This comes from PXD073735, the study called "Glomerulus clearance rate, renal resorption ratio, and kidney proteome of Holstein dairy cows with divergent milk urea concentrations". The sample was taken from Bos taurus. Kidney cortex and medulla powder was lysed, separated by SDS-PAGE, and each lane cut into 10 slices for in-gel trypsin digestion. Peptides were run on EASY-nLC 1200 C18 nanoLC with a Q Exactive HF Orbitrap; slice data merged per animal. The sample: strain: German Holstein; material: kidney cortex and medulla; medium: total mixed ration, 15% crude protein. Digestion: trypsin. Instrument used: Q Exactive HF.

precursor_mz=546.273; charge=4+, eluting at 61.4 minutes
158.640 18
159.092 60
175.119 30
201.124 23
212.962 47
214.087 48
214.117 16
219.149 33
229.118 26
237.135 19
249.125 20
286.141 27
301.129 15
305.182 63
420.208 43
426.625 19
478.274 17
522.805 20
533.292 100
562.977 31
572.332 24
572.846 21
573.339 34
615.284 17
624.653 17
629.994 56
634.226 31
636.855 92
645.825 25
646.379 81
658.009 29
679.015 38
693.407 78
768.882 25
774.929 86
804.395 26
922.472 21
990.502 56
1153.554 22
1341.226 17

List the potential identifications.
1. FM[+15.9949]SDHYLEVLREPAVFGR, 99%

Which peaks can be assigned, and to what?
175.119  y1+
478.274  y4+
522.805  y9++
572.332  y10++
629.994  y16+++
634.226  b5+
636.855  y11++
646.379  y6+
679.015  y17+++
693.407  y12++
774.929  y13++

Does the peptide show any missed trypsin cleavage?
Missed cleavages: 1; C-terminal to R11.

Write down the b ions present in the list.
b5.

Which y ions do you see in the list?
y1, y4, y6, y9, y10, y11, y12, y13, y16 and y17.

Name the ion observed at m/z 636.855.
The identity of the m/z 636.855 peak is y11++: the last 11 residues (EVLREPAVFGR), charge 2+.